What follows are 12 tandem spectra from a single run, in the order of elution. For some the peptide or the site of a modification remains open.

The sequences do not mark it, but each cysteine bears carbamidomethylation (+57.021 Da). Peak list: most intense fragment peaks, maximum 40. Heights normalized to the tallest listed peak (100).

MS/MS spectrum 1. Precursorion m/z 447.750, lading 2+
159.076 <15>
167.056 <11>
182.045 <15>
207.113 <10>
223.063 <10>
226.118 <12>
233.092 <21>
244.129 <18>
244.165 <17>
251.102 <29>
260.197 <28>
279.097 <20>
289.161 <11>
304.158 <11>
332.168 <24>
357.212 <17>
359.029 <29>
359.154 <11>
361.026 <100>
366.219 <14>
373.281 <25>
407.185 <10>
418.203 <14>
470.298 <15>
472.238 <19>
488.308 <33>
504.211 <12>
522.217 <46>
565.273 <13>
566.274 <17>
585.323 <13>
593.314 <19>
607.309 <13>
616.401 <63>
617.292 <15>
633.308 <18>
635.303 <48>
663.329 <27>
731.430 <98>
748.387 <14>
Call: unassigned

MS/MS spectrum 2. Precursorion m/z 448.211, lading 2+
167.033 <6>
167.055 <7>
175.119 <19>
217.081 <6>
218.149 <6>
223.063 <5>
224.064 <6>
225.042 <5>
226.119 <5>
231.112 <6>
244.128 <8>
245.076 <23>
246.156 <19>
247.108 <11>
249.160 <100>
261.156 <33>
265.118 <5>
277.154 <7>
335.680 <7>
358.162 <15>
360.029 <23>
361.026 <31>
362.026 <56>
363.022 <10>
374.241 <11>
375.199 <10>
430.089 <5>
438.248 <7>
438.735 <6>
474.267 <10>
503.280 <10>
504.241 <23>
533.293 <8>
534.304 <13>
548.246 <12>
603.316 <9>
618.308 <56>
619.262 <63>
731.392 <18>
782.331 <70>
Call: EYEDLAR, probability 0.65
Fragment assignments: 175.119 y1; 246.156 y2; 265.118 a2; 474.267 y4; 603.316 y5
Looks chimeric with: YIDEINK (2+), giving 261.156 y2; 277.154 b2; 374.241 y3; 503.280 y4; 618.308 y5; 731.392 y6

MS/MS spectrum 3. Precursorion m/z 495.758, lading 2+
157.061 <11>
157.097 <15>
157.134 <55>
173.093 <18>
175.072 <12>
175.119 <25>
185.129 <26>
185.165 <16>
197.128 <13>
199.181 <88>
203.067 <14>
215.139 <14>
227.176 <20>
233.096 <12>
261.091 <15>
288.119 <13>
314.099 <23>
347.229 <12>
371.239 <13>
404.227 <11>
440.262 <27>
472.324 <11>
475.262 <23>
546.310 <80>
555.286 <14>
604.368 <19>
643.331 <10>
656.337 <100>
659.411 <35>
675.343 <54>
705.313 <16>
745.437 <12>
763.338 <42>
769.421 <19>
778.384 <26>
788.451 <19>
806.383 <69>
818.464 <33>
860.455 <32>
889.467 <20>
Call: GELQEISSK, probability 0.55
Fragment assignments: no ion series assigned

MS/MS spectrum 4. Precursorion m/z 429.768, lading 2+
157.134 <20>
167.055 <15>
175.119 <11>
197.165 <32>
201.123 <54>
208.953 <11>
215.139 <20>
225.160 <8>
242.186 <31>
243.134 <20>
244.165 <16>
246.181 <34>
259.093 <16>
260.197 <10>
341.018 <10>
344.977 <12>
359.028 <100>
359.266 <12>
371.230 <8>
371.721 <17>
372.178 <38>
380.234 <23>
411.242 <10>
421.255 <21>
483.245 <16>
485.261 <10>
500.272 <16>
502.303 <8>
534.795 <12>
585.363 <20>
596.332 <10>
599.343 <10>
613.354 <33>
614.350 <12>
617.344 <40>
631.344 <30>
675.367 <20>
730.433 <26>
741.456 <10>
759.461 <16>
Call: KIEELKV, probability 0.85
Calculated monoisotopic mass: 857.5222 Da; Explained intensity: 41%; Bond coverage: 6 of 6; Source protein: Uncharacterized protein aq_1791 (aq_1791, O67660); Residues the ladder does not order: none
Fragment assignments: 225.160 b2-17; 242.186 b2; 246.181 y2; 359.266 y3; 371.230 b3; 372.178 int(IEE); 421.255 p-17(2+); 483.245 b4-17; 485.261 int(IEEL); 500.272 b4; 585.363 a5; 596.332 b5-17; 599.343 y5-18; 613.354 b5; 617.344 y5; 730.433 y6; 741.456 b6

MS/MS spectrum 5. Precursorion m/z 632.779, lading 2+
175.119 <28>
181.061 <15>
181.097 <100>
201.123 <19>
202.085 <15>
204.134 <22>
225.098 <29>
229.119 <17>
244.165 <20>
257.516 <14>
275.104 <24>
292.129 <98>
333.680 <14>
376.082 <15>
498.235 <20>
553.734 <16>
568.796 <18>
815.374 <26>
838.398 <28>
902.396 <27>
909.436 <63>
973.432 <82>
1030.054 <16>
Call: unidentified

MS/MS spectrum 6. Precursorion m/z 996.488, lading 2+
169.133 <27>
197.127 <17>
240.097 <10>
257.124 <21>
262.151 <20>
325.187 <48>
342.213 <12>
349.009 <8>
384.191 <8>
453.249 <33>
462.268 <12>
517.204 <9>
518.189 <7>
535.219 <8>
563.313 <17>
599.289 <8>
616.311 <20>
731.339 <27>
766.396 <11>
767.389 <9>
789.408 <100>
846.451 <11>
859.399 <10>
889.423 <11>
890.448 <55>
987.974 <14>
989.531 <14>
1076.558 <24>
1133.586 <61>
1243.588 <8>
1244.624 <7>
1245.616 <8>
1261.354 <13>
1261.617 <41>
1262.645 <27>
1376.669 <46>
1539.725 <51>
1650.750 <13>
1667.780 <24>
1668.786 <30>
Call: not identified

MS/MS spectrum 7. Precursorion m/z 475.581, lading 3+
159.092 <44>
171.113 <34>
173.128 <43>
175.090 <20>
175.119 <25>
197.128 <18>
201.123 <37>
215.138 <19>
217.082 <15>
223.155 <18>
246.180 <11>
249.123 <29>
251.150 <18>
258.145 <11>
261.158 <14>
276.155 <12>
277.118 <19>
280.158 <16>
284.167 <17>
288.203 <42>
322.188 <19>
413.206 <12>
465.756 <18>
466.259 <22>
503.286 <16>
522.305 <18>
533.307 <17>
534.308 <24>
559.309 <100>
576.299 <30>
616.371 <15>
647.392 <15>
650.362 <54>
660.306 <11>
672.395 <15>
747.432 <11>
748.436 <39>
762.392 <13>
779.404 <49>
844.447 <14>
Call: unidentified

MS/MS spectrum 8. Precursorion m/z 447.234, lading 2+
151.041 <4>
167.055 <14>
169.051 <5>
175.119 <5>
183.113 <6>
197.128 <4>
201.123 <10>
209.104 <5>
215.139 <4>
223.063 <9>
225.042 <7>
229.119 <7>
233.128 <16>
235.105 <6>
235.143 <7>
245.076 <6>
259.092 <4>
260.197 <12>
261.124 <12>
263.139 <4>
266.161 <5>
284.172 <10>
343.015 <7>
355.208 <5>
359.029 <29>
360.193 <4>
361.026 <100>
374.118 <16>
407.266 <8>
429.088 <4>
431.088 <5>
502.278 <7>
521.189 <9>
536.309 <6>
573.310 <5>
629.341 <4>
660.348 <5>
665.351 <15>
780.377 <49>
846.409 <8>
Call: IDEEFLK, probability 0.90
Calculated monoisotopic mass: 892.4542 Da; Explained intensity: 30%; Bond coverage: 5 of 6; Source protein: 2-dehydropantoate 2-reductase (aq_1727, O67619); Residues the ladder does not order: L6-K7
Fragment assignments: 201.123 a2; 229.119 b2; 260.197 y2; 374.118 int(DEE); 407.266 y3; 521.189 int(DEEF); 536.309 y4; 665.351 y5; 780.377 y6

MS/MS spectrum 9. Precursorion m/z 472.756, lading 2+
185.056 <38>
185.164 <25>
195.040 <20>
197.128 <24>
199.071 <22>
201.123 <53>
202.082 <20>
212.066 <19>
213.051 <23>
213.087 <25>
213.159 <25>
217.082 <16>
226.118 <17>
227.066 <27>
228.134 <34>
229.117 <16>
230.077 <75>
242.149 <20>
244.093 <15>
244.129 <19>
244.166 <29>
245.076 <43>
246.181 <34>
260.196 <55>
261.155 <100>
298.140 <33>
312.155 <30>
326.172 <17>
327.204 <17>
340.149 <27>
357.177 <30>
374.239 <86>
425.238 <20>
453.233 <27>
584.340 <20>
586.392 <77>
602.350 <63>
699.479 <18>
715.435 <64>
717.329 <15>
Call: DNLENLVK, probability 0.65
Fragment assignments: 202.082 a2; 212.066 b2-18; 213.051 b2-17; 230.077 b2; 246.181 y2; 327.204 int(NLV); 357.177 int(NLE); 584.340 y5-18; 602.350 y5; 715.435 y6

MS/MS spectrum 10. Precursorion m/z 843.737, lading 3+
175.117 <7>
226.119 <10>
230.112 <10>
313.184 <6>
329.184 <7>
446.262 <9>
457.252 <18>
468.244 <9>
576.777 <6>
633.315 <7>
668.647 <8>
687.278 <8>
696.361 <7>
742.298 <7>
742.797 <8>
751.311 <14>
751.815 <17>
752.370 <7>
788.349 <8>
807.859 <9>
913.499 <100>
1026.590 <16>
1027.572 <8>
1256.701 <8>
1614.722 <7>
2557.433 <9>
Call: no peptide assigned

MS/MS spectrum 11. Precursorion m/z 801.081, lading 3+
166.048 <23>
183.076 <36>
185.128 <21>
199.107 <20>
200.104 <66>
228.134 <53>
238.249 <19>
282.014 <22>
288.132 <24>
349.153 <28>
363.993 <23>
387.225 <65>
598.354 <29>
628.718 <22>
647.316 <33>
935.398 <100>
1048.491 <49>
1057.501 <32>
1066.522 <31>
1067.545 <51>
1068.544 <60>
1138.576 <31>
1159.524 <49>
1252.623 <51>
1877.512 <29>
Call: no confident match

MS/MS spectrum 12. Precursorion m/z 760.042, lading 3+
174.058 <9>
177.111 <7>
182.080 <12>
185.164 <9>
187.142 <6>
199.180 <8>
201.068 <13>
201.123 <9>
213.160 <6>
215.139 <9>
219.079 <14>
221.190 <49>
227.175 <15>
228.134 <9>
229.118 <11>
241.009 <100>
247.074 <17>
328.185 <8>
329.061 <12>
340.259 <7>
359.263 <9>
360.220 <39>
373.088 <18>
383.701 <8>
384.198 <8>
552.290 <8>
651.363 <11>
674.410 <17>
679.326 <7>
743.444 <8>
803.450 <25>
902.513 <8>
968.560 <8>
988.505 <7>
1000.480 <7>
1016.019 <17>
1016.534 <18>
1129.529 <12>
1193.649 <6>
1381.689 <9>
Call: not identified

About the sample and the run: The material is from Aquifex aeolicus. Recorded for this sample: strain: VF5; material: cells; medium: SME mineral medium with thiosulfate under H2/CO2; time: late exponential phase; extract: total protein extract (5% SDS), S-Trap digestion. The peptides result from digestion with trypsin. Spectra from Q Exactive, fragmentation method HCD.